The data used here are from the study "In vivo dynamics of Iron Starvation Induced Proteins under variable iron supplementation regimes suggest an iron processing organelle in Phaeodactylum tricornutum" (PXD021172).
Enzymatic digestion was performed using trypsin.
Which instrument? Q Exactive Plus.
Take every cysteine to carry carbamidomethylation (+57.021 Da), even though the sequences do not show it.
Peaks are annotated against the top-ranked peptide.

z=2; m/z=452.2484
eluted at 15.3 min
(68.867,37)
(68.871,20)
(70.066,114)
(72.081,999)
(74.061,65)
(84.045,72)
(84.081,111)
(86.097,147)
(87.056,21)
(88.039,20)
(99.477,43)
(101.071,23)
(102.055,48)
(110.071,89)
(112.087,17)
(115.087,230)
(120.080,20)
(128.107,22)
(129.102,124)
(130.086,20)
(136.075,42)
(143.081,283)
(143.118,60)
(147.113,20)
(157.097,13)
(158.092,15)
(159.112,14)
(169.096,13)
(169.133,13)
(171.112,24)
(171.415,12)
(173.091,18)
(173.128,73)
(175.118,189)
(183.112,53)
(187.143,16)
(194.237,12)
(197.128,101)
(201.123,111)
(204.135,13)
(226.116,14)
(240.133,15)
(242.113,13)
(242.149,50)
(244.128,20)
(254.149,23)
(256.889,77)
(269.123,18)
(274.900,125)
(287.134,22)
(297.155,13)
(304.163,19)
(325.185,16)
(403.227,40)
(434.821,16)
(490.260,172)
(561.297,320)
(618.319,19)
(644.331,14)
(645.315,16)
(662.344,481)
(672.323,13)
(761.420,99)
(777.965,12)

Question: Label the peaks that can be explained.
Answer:
* 175.118 = y(1)
* 304.163 = y(2)
* 403.227 = y(3)
* 490.260 = y(4)
* 561.297 = y(5)
* 662.344 = y(6)
* 761.420 = y(7)
* 143.081 = b(2)
* 242.149 = b(3)
* 158.092 = y(1)-17
* 287.134 = y(2)-17
* 644.331 = y(6)-18
* 645.315 = y(6)-17
* 325.185 = b(4)-18
* 115.087 = a(2)
* 143.118 = int AV-28
* 171.112 = int AV
* 173.091 = int TA
* 173.128 = int VT-28
* 183.112 = int VT-18
* 201.123 = int VT
* 72.081 = imm. V
* 74.061 = imm. T
* 84.045 = imm. E-18
* 102.055 = imm. E
* 112.087 = imm. R-17

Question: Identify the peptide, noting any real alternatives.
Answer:
  AAVTASVER [confident, 99%]

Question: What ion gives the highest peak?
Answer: The peak at m/z 72.081 comes from imm. V, that is, the immonium ion of valine.